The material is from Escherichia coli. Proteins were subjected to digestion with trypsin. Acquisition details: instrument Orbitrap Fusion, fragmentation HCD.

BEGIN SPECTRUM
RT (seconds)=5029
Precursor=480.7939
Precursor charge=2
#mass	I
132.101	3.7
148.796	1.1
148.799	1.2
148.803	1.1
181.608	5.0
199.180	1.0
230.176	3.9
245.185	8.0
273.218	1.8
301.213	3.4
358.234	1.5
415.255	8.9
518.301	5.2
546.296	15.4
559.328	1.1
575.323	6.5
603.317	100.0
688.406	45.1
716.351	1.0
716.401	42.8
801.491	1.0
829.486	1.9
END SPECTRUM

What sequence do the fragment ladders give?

Precursor m/z = 480.7939, charge = 2+, neutral mass = 959.573 Da.

b series, read from the N-terminus, beginning at a proton (1.007):
b1 301.213: +300.206 = A with the terminal +229.16
b2 358.234: +57.021 = G
b3 415.255: +57.021 = G
b4 546.296: +131.041 = M
b5 603.317: +57.021 = G
b6 716.401: +113.084 = L/I
b7 829.486: +113.085 = L/I
Last b ion to MH+ minus water: 113.08 = L/I

The spectrum matches (+229.16)-AGGMGLIL, whose calculated mass is 959.568 Da. These steps cannot tell L from I.

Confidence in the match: 99%
Annotated peaks:
- y1, 132.101
- y2, 245.185
- a1, 273.218
- b1, 301.213
- b2, 358.234
- b3, 415.255
- a4, 518.301
- b4, 546.296
- a5, 575.323
- b5, 603.317
- a6, 688.406
- b6, 716.401
- a7, 801.491
- b7, 829.486